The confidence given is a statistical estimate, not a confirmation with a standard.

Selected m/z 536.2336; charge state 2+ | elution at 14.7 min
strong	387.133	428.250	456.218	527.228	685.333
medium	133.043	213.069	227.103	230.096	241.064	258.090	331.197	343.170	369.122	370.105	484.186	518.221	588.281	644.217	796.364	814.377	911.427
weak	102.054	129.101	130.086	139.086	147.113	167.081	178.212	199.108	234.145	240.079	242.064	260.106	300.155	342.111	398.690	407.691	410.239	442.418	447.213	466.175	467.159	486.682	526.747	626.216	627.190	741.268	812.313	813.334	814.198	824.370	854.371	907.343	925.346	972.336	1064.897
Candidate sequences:
1) C(+57.02)PEPC(+57.02)PPSK, secure, 99%
PTMs: carbamidomethylation on C1 and carbamidomethylation on C5
Calculated monoisotopic mass: 1070.4525 Da
Precursor error: +0.1 ppm
Explained intensity: 87%
Neutral mass: 1070.453 Da
Stretches of unproven order: none
Interpreted peaks: 102.054 = immonium E | 129.101 = y1-H2O | 130.086 = y1-NH3 | 133.043 = a1 | 147.113 = y1 | 199.108 = int PE-CO | 227.103 = int PE | 230.096 = a2 | 234.145 = y2 | 240.079 = b2-H2O | 258.090 = b2 | 331.197 = y3 | 343.170 = y6^2 | 369.122 = b3-H2O | 387.133 = b3 | 398.690 = y7-H2O^2 | 407.691 = y7^2 | 410.239 = y4-H2O | 428.250 = y4 | 447.213 = y8-H2O^2 | 456.218 = y8^2 | 466.175 = b4-H2O | 484.186 = b4 | 527.228 = p-H2O^2 | 588.281 = y5 | 644.217 = b5 | 685.333 = y6 | 741.268 = b6 | 796.364 = y7-H2O | 814.377 = y7 | 907.343 = b8-H2O | 911.427 = y8 | 925.346 = b8

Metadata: Fragmentation was done with HCD. Origin: chemical peptide synthesis.